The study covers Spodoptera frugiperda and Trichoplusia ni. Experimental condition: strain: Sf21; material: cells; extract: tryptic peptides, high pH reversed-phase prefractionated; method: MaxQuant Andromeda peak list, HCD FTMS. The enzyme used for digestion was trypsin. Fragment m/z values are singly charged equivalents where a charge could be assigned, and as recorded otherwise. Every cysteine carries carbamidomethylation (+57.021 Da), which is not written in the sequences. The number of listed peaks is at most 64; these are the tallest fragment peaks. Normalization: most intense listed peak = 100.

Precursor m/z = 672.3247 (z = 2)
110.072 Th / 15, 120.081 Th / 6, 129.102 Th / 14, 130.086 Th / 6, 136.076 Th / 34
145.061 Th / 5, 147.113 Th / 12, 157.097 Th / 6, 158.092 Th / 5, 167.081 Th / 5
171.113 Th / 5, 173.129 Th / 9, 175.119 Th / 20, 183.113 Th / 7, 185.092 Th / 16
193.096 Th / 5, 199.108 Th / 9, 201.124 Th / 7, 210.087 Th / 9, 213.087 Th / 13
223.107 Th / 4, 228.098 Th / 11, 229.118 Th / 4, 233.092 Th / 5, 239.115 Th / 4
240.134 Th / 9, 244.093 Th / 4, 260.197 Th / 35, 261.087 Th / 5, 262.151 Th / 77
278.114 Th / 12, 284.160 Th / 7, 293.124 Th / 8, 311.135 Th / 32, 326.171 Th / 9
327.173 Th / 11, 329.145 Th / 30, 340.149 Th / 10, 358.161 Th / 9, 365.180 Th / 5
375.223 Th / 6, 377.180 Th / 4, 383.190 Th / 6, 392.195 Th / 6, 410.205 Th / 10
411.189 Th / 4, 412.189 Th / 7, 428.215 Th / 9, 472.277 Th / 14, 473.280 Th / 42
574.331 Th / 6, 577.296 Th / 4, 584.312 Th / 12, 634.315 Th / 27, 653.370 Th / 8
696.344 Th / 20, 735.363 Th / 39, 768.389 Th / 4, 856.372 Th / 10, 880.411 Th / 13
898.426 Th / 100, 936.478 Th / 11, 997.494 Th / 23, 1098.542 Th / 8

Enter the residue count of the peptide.
Number of residues: 13.

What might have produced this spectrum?
GSTTVYTGSLDSR (prob. 99%)

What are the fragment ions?
immonium Y (136.076); b2 (145.061); y1-NH3 (158.092); int. TV-CO (173.129); y1 (175.119); int. TV-H2O (183.113); int. TV (201.124); b3-H2O (228.098); int. LD (229.118); y2 (262.151); b4-H2O (329.145); y3 (377.180); b5-H2O (428.215); y5 (577.296); y6 (634.315); y7 (735.363); y8-H2O (880.411); y8 (898.426); y9 (997.494); y10 (1098.542)

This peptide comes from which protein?
SFRICE_016377 (SFRICE_016377, A0A2H1VVD3, Spodoptera frugiperda), residues 1395 to 1407; the same sequence is also encoded elsewhere (other genes: 1).